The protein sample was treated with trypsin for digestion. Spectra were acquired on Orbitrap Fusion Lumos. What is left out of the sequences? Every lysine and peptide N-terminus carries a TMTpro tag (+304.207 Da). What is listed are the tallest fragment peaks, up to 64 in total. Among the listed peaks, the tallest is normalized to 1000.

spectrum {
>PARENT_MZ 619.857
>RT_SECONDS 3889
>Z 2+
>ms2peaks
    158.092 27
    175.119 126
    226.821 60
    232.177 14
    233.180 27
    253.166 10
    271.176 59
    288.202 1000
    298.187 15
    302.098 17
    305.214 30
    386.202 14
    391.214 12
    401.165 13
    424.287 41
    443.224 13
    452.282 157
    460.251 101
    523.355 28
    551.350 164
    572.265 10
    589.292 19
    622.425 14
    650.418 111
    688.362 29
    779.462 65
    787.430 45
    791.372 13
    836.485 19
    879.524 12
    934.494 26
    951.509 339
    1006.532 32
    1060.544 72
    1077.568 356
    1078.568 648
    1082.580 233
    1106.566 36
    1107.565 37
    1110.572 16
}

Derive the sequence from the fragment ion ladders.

Precursor record: m/z 619.857 | charge 2+ | neutral mass 1237.699 Da.

y ladder, starting at 19.018 for water plus a proton, read from the C-terminus:
y1 175.119: +156.101 = R
y2 288.202: +113.083 = L/I
y4 460.251: +172.049 = a gap that could be D + G
y5 589.292: +129.041 = E
y6 688.362: +99.070 = V
y7 787.430: +99.068 = V
Remainder from the last y ion to MH+: 451.28 = F with the terminal +304.21

b series, N-terminal residue first, counted from a proton (1.007):
b1 452.282: +451.275 = F with the terminal +304.21
b2 551.350: +99.068 = V
b3 650.418: +99.068 = V
b4 779.462: +129.044 = E
b5 836.485: +57.023 = G
b6 951.509: +115.024 = D
Final b -> MH+ less water: 269.19 = a gap that could be L/I + R

The spectrum matches FVVEGDLR, whose calculated mass is 1237.699 Da. The mass differences alone cannot distinguish L from I.

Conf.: high
Peak identities: 158.092 y1-NH3, 175.119 y1, 271.176 y2-NH3, 288.202 y2, 302.098 int. EGD, 305.214 cleaved tag, 386.202 y3-NH3, 401.165 int. VEGD, 424.287 a1, 443.224 y4-NH3, 452.282 b1, 460.251 y4, 523.355 a2, 551.350 b2, 572.265 y5-NH3, 589.292 y5, 622.425 a3, 650.418 b3, 688.362 y6, 779.462 b4, 787.430 y7, 836.485 b5, 951.509 b6